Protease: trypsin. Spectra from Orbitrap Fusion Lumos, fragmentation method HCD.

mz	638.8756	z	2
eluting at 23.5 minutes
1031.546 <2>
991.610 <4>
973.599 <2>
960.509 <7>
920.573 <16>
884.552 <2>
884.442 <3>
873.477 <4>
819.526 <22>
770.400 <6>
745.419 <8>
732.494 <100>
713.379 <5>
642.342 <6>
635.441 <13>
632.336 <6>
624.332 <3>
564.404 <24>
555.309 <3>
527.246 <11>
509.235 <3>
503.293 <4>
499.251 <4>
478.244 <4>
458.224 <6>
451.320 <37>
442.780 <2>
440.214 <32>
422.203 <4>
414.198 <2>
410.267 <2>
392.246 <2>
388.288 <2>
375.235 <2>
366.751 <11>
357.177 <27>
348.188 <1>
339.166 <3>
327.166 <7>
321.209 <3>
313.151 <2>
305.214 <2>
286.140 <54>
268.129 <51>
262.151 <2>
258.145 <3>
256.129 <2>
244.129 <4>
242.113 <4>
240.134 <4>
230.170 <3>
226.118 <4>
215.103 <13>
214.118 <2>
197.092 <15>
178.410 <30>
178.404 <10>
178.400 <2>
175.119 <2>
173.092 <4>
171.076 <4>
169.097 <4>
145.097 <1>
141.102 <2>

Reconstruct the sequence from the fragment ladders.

With a charge of 2+, the precursor at m/z 638.8756 amounts to 1275.737 Da as a neutral molecule.

The y series is read from the C-terminus and starts from water plus a proton (19.018):
y1 451.320: +432.302 = K(+304.21)
y2 564.404: +113.084 = L/I
y3 635.441: +71.037 = A
y4 732.494: +97.053 = P
y5 819.526: +87.032 = S
y6 920.573: +101.047 = T
y7 991.610: +71.037 = A
The whole peptide (MH+) lies 285.13 above the last y ion, matching tentatively E + R, or V + W, order unknown

Series: b; read from: N-terminus; start: a proton (1.007):
b2 215.103: +214.096 = tentatively D + V, order unknown
b3 286.140: +71.037 = A
b4 357.177: +71.037 = A
b5 458.224: +101.047 = T

That gives {214.096}AATSPALK[TMTpro]; these steps do not settle the rest. Mass does not tell L from I, so L stands for either.

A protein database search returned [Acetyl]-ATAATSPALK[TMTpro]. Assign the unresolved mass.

- [Acetyl]-AT: calculated 214.095, observed 214.096
Peptide mass: 1275.736 Da (calculated).

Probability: 0.99
Interpreted peaks: 141.102 PA-CO internal | 145.097 TA-CO internal | 169.097 PA internal | 173.092 TA internal | 197.092 b2-H2O | 215.103 b2 | 226.118 TAA-H2O internal | 244.129 TAA internal | 256.129 SPA internal | 258.145 a3 | 268.129 b3-H2O | 286.140 b3 | 305.214 intact tag | 339.166 b4-H2O | 357.177 b4 | 410.267 y5 2+ | 440.214 b5-H2O | 451.320 y1 | 458.224 b5 | 527.246 b6-H2O | 564.404 y2 | 635.441 y3 | 732.494 y4 | 819.526 y5 | 920.573 y6 | 973.599 y7-H2O | 991.610 y7